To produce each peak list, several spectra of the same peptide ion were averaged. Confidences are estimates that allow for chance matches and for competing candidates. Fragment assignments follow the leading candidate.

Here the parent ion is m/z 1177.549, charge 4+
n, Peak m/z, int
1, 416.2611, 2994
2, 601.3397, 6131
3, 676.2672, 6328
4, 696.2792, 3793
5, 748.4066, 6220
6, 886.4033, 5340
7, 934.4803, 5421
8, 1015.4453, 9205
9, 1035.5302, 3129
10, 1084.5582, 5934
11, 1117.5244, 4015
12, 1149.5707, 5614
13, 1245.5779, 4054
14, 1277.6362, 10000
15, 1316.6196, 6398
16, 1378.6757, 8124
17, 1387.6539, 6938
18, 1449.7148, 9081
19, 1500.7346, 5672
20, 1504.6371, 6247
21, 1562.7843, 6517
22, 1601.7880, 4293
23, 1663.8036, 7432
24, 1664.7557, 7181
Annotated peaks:
416.2611 → y4
601.3397 → y6 +GQ
748.4066 → y7 +F
934.4803 → y8 +W
1035.5302 → y9 +T
1149.5707 → y10 +N
1277.6362 → y12 +GA
1378.6757 → y13 +T
1449.7148 → y14 +A
1562.7843 → y15 +I
676.2672 → b6
886.4033 → b8 +PL
1015.4453 → b9 +E
696.2792 → b12(2+) +C[Carbamidomethyl]DT
1504.6371 → b13 +L
Plausible peptides:
1. Q[Gln->pyro-Glu]PEHSNPLEC[Carbamidomethyl]DTLC[Carbamidomethyl]FMGTTVVSGTAQAMVIATGANTWFGQLAGR | 90%
Molecular formula: C202H312N56O66S4
Share of listed intensity explained: 64%
Source protein: Magnesium-transporting ATPase, P-type 1 (mgtA, P0ABB8)
Location: 227-270
Taxon: Escherichia coli
Residues whose order the peaks leave open: Q1-N6, P7-L8, C10-T12, C14-V29, G33-A34, G39-Q40, L41-R44

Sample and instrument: The sample analysed here came from Escherichia coli. Fragmentation | HCD.